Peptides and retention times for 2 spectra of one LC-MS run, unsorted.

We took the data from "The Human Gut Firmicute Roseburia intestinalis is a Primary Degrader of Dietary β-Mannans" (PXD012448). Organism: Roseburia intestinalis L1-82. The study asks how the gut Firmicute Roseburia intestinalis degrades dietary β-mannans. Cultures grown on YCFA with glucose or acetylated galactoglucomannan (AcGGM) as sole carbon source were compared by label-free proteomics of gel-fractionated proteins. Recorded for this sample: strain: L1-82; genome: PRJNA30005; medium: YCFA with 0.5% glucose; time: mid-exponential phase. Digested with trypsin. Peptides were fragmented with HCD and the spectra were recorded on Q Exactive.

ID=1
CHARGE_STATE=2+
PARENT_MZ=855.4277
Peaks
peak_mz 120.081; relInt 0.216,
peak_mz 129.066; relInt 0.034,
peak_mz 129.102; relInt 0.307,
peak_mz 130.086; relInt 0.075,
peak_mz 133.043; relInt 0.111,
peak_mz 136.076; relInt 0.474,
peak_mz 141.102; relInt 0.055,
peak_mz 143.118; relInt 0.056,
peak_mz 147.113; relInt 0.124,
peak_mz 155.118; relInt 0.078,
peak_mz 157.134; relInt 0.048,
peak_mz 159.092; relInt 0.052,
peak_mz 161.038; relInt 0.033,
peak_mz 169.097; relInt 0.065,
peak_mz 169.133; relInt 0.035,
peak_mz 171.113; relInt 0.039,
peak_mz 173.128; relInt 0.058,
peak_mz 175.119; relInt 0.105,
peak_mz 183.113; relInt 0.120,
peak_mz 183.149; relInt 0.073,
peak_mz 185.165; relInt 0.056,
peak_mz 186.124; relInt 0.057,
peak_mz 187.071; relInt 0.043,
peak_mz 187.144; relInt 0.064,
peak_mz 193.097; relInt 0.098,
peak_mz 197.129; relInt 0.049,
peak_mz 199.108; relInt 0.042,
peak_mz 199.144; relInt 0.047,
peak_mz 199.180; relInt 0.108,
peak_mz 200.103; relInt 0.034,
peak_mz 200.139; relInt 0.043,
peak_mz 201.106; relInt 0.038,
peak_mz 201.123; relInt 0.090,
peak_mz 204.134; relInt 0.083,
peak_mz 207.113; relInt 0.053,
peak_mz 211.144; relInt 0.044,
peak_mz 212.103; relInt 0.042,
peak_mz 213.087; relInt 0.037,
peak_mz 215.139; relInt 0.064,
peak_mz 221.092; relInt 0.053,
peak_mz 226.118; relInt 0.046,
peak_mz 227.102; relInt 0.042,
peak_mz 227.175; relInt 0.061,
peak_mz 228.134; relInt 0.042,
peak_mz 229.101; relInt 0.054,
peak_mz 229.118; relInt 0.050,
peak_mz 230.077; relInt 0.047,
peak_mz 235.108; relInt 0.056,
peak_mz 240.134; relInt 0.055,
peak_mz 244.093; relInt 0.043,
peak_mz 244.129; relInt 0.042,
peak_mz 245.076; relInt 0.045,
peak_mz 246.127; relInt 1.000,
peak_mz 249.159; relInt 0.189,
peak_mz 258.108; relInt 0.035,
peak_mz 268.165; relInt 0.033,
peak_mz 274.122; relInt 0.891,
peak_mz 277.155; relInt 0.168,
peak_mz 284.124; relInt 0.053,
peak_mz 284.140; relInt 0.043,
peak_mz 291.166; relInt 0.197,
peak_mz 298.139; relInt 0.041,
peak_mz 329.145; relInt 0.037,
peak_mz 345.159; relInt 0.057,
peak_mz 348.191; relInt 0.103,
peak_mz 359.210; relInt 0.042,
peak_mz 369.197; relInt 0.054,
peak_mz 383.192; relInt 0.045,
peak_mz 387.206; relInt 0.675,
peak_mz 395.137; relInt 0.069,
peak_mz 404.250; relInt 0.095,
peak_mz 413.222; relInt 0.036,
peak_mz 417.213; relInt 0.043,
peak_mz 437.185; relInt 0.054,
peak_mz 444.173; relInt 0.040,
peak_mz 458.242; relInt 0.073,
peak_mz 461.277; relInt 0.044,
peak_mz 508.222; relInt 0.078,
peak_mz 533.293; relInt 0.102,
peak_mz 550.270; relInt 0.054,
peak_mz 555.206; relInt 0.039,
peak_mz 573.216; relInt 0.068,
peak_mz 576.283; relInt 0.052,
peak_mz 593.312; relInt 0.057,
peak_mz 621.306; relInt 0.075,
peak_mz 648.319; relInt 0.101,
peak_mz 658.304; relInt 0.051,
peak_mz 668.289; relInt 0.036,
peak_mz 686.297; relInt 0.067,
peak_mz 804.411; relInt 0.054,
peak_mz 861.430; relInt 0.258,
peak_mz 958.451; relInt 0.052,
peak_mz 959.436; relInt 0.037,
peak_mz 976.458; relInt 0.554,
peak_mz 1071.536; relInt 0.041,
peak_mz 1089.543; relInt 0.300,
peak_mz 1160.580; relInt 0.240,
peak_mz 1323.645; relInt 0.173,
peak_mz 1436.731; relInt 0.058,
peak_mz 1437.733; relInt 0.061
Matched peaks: 147.113 [y1], 204.134 [y2], 291.166 [y3], 404.250 [y4], 533.293 [y5], 648.319 [y6], 804.411 [y8], 861.430 [y9], 976.458 [y10], 1089.543 [y11], 1160.580 [y12], 1323.645 [y13], 1436.731 [y14], 274.122 [b2], 387.206 [b3], 550.270 [b4], 621.306 [b5], 129.102 [y1-18], 130.086 [y1-17], 186.124 [y2-18], 958.451 [y10-18], 959.436 [y10-17], 1071.536 [y11-18], 369.197 [b3-18], 133.043 [a1], 246.127 [a2], 359.210 [a3], 593.312 [a5], 173.128 [int. IS-28], 183.113 [int. IS-18], 199.180 [int. LL-28], 201.123 [int. IS], 207.113 [int. YA-28], 227.175 [int. LL], 229.118 [int. IN(deam)], 230.077 [int. N(deam)GG], 235.108 [int. YA], 245.076 [int. DE], 249.159 [int. LY-28], 277.155 [int. LY], 329.145 [int. N(deam)GGV], 348.191 [int. LYA], 461.277 [int. LLYA], 136.076 [Y immonium], 1437.733 [y14 13C]
Hits:
1. C(cam)LLYAIN(deam)GGVDEISGK, probability 0.99
tR = 43.4 min

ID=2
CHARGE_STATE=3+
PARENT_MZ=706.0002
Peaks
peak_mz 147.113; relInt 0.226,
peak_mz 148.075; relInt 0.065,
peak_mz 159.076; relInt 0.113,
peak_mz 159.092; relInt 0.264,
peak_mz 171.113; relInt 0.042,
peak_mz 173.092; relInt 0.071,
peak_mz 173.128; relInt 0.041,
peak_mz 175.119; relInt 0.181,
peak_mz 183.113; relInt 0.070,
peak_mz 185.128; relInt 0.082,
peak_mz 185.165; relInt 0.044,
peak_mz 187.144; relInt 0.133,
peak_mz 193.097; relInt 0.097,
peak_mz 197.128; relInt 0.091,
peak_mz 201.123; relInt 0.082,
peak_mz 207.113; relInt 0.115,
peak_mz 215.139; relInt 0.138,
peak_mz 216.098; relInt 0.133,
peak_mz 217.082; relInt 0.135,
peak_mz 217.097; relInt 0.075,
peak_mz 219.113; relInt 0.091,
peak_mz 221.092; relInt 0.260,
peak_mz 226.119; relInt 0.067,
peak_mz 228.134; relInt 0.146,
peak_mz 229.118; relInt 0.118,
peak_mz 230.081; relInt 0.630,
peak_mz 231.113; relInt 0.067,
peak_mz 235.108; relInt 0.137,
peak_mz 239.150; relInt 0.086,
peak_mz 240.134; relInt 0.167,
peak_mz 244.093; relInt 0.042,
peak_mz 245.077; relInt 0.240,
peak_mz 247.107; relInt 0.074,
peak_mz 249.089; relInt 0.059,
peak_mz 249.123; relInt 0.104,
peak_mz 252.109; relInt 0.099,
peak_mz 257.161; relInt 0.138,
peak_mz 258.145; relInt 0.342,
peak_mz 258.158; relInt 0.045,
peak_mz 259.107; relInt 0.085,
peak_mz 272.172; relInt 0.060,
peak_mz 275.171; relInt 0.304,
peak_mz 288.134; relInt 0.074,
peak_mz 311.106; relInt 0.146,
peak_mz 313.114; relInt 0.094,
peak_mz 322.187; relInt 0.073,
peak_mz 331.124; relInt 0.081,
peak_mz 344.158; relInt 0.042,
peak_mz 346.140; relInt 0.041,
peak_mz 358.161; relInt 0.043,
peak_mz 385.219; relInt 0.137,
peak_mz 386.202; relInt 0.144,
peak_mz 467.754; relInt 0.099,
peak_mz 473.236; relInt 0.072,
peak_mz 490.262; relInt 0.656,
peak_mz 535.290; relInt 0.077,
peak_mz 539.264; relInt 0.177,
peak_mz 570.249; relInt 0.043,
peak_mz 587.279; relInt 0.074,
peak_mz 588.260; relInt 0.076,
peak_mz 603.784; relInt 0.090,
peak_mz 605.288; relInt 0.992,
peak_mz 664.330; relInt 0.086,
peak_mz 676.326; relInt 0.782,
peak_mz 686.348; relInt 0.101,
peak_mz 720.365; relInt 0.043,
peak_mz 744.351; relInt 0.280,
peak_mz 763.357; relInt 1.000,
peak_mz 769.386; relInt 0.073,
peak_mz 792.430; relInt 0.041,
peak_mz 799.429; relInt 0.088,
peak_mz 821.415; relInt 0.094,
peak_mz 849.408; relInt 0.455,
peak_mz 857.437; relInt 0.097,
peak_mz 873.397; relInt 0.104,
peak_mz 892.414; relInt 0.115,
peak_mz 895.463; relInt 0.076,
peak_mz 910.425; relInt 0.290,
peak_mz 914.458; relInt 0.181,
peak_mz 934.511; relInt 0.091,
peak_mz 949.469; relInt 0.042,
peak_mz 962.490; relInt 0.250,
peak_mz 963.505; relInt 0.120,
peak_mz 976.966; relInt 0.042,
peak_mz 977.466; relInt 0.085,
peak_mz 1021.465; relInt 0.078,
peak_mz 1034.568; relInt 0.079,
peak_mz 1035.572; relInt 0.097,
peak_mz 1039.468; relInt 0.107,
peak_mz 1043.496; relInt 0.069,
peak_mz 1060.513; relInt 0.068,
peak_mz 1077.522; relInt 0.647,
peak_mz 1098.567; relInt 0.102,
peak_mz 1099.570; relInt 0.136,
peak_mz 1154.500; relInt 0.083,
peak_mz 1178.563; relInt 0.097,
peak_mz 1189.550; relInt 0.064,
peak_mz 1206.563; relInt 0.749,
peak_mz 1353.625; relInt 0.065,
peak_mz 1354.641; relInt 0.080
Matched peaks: 147.113 [y1], 275.171 [y2], 490.262 [y4], 605.288 [y5], 676.326 [y6], 763.357 [y7], 910.425 [y8], 1039.468 [y9], 1154.500 [y10], 976.966 [y17^2], 221.092 [b2], 720.365 [b6], 849.408 [b7], 962.490 [b8], 1077.522 [b9], 539.264 [b9^2], 1206.563 [b10], 603.784 [b10^2], 1353.625 [b11], 257.161 [y2-18], 258.145 [y2-17], 385.219 [y3-18], 386.202 [y3-17], 473.236 [y4-17], 587.279 [y5-18], 588.260 [y5-17], 892.414 [y8-18], 1021.465 [y9-18], 193.097 [a2], 821.415 [a7], 1178.563 [a10], 159.076 [int. SA], 171.113 [int. GI], 187.144 [int. IT-28], 197.128 [int. IT-18], 201.123 [int. LD-28], 207.113 [int. FS-28], 215.139 [int. IT], 216.098 [int. SQ], 217.082 [int. DE-28], 217.097 [int. FS-18], 229.118 [int. LD], 235.108 [int. FS], 245.077 [int. DE], 313.114 [int. N(deam)SQ-18], 331.124 [int. N(deam)SQ], 344.158 [int. SQQ], 358.161 [int. ELD], 977.466 [y17^2 13C]
Hits:
1. YGITREELDEFSAN(deam)SQQK, probability 0.98
tR = 28.2 min